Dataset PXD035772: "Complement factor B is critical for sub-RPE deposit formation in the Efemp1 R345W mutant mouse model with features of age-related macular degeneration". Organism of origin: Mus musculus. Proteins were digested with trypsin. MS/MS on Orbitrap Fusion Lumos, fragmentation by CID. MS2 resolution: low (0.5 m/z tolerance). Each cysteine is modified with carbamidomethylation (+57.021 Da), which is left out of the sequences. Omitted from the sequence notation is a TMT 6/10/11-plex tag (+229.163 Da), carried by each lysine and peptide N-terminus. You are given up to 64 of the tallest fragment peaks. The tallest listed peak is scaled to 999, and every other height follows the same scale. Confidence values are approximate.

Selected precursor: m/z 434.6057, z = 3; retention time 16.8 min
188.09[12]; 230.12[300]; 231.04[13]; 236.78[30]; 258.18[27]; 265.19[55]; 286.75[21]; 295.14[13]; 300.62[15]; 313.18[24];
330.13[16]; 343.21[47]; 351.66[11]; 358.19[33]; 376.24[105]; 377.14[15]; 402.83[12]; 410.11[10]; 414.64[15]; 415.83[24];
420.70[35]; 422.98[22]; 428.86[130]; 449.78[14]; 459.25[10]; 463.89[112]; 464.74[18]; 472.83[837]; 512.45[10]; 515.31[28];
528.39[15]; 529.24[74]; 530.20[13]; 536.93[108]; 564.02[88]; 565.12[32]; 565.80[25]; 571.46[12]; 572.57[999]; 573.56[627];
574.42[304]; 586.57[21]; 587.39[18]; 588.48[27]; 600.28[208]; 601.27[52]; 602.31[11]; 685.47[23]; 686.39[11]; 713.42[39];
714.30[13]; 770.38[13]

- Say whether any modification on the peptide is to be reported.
  No modifications to list.

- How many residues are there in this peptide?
  The peptide has 8 residues.

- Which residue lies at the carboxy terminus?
  Lysine, K.

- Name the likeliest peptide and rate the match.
  QNGAIGRK - 99%

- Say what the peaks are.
    376.24 y1
  377.14 y1 13C
  415.83 y6(2+)
  428.86 parent-H2O(3+)
  463.89 b7(2+)
  472.83 y7(2+)
  515.31 y2-NH3
  529.24 b3
  530.20 b3 13C
  600.28 b4
  601.27 b4 13C
  713.42 b5
  714.30 b5 13C

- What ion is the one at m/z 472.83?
  It is y7(2+) at m/z 472.83: the last 7 residues (NGAIGRK), charge 2+.

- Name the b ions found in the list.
  b3, b4, b5 and b7.